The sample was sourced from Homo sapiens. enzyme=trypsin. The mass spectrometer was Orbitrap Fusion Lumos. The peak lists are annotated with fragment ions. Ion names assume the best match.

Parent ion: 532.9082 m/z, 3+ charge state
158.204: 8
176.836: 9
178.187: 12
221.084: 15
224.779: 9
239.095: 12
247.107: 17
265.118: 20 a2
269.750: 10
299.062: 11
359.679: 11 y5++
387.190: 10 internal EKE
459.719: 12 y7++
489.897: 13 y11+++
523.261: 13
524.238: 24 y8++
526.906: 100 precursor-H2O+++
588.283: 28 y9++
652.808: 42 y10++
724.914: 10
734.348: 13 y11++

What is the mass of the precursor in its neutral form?
Using (m/z − 1.00728) × 3, the mass is 1595.703 Da.

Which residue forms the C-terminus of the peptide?
It is arginine (R).

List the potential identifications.
- EYEKEAEREEER | 99%